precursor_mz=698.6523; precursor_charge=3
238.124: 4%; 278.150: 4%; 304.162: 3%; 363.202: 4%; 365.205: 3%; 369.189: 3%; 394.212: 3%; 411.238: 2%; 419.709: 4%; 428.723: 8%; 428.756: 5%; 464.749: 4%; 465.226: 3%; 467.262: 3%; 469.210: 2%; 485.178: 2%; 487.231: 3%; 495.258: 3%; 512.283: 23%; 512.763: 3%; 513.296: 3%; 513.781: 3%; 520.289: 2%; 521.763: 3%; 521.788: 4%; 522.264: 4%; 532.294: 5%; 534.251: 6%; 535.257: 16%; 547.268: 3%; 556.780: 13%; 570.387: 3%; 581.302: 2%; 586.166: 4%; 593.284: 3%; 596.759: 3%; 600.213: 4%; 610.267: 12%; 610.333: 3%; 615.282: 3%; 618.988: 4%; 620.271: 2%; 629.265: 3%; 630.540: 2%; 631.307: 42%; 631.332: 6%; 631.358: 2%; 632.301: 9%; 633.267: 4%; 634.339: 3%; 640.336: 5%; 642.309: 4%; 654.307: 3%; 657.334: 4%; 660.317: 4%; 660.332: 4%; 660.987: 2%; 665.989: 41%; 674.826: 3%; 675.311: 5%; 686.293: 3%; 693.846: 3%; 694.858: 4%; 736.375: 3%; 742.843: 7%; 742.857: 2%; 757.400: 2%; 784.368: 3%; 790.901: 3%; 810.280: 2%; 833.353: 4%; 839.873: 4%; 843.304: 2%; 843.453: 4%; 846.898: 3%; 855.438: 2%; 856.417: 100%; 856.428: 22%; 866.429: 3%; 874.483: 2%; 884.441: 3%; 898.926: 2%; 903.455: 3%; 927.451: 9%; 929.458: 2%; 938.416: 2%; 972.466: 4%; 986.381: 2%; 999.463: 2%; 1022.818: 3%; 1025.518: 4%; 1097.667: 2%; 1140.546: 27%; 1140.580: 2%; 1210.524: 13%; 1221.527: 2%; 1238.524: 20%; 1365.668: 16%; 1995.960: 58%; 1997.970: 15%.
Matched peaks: 304.16: y2 +ER | 534.25: y4 +TE | 631.31: y5 +P | 856.42: y7 +PQ | 927.45: y8 +A | 512.76: y9^2 +P | 742.84: y13^2 | 833.35: y14^2 +T(ph) | 610.27: b5 | 1238.52: b11 | 419.71: y7-H2O^2 | 547.27: y10-H3PO4^2 | 693.85: y13-H3PO4^2 | 784.37: y14-H3PO4^2 | 898.93: y16-H3PO4^2 | 411.24: b4-H2O | 512.28: b5-H3PO4 | 972.47: b9-H3PO4 | 535.26: b10-H3PO4^2 | 1140.55: b11-H3PO4 | 1365.67: b13-H3PO4 | 846.90: b16-H3PO4^2 | 1210.52: a11 | 665.99: parent-H3PO4^3 | 394.21: internal PAPQ
Best match: AKTQT(ph)PPVS(ph)PAPQPTEER (confidence 0.95)
Modified residues: phosphorylation on T5 and phosphorylation on S9 | Chemical formula: C83H138N24O35P2 | Calculated monoisotopic mass: 2092.9232 Da | Precursor mass error: +5.7 ppm | Explained intensity: 52% | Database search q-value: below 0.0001 | Taxon: Homo sapiens | Measured neutral mass: 2092.935 Da

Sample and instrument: This sample is of Homo sapiens origin. Sample conditions: strain: HEK293T; material: cell lysate; extract: TiO2 phosphopeptide enrichment. Digest: trypsin.